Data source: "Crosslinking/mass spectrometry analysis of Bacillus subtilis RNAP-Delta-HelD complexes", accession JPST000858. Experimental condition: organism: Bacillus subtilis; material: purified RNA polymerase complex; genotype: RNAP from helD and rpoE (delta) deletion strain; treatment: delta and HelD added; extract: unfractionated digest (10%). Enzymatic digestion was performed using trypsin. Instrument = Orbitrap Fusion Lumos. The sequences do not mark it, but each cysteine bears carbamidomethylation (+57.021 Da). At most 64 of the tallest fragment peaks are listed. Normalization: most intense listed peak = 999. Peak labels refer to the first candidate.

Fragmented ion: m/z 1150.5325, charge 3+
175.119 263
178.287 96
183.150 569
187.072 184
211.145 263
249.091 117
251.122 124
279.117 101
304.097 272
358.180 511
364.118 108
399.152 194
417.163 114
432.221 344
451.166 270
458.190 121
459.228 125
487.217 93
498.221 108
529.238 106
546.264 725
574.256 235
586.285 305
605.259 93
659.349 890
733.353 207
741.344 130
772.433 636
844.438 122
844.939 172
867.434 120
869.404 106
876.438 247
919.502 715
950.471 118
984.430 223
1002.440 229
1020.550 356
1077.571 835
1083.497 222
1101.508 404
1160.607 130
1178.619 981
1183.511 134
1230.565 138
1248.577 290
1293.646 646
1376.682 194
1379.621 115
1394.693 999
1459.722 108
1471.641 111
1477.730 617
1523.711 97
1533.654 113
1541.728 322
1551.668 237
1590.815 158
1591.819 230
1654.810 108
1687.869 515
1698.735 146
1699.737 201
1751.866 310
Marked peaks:
y1 +R	175.119
y4 +GAE	432.221
y5 +N	546.264
y6 +I	659.349
y7 +I	772.433
y8 +F	919.502
y9 +T	1020.550
y10 +G	1077.571
y11 +T	1178.619
y12 +D	1293.646
y13 +T	1394.693
y14 +M(+15.99)	1541.728
y15 +I	1654.810
y16 +P	1751.866
y16²⁺	876.438
b4	417.163
b9	1002.440
b10 +V	1101.508
b11 +F	1248.577
b12 +M	1379.621
b14 +GD	1551.668
b15 +F	1698.735
y5-NH3	529.238
y11-H2O	1160.607
y13-H2O	1376.682
y14-CH4SO	1477.730
y14-H2O	1523.711
y15-CH4SO	1590.815
y16-CH4SO	1687.869
y16-CH4SO²⁺	844.438
y16-H2O²⁺	867.434
b4-H2O	399.152
b5-H2O	498.221
b7-H2O	741.344
b8-H2O	869.404
b9-H2O	984.430
b10-H2O	1083.497
b11-H2O	1230.565
b14-H2O	1533.654
PI-CO internal	183.150
GE internal	187.072
PI internal	211.145
M(+15.99)T internal	249.091
FM-CO internal	251.122
FM internal	279.117
MGD internal	304.097
PIM(+15.99) internal	358.180
M(+15.99)TD internal	364.118
FMGD internal	451.166
DQDV internal	458.190
PIM(+15.99)T internal	459.228
KDQD internal	487.217
PIM(+15.99)TD internal	574.256
y16-CH4SO²⁺ M+1	844.939
y15-CH4SO M+1	1591.819
b15 M+1	1699.737
Call: ETGEVKDQDVFMGDFPIM(+15.99)TDTGTFIINGAER (very high)
PTMs: oxidation on M18; Precursor error: -1.3 ppm; Intensity explained: 94%; Backbone bonds with an ion: 20 of 30; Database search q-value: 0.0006; Order not fixed by the main ion series: E1-E4, V5-D9, G13-D14, G28-E30